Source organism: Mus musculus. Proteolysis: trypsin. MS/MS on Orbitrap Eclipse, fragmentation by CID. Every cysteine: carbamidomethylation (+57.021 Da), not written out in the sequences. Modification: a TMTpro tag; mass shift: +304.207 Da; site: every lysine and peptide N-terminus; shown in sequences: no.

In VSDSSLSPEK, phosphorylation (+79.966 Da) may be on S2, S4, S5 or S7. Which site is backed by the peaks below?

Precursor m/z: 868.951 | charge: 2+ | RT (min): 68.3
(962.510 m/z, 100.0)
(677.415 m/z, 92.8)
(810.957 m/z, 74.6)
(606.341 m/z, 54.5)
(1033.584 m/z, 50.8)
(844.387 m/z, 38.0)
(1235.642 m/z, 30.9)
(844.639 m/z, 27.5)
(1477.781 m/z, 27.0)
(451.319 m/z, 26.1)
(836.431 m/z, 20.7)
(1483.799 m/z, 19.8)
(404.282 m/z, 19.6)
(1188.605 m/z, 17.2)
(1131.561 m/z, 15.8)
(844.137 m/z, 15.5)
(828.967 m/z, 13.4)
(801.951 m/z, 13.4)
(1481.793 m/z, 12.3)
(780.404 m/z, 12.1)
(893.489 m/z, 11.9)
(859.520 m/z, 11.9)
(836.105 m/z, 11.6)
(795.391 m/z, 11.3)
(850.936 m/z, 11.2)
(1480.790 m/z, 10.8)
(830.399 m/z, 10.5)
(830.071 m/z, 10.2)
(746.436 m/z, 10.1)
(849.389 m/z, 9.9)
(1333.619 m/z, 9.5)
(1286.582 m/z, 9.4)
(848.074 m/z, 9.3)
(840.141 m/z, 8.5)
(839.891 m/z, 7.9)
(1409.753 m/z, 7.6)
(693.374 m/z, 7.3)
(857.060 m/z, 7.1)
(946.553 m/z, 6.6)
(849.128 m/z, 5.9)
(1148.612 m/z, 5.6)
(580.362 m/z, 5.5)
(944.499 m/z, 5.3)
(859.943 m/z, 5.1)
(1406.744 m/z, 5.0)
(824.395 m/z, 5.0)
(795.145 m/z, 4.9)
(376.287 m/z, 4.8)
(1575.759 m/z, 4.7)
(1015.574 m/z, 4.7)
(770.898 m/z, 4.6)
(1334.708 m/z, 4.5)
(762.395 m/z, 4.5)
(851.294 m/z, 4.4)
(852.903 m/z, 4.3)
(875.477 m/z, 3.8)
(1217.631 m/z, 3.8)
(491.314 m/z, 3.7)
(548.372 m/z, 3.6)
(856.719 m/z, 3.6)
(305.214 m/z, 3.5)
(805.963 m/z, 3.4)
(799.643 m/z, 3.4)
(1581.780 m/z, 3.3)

The modification must be on S7, not on S5, to fit b5 at 780.404 and b6 at 893.489. The evidence from b4 at 693.374, b5 at 780.404 and b6 at 893.489 fits S7 and not S4. Placement on S7 fits b3 at 606.341, b5 at 780.404 and y7 at 1131.561; placement on S2 does not. The modification lies on S7, hence VSDSSLS[Phospho]PEK.

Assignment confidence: 99%
Annotation: whole tag = 305.214, a1 = 376.287, b1 = 404.282, y1 = 451.319, b2 = 491.314, y2 = 580.362, b3 = 606.341, y3 = 677.415, b4 = 693.374, y4-H3PO4 = 746.436, b5-H2O = 762.395, b5 = 780.404, y5-H3PO4 = 859.520, p-H2O(2+) = 859.943, b6-H2O = 875.477, b6 = 893.489, y6-H3PO4 = 946.553, b7-H3PO4 = 962.510, y7-H3PO4 = 1033.584, y7 = 1131.561, y8-H3PO4 = 1148.612, b9-H3PO4 = 1188.605, y9-H3PO4 = 1235.642, b9 = 1286.582, y9 = 1333.619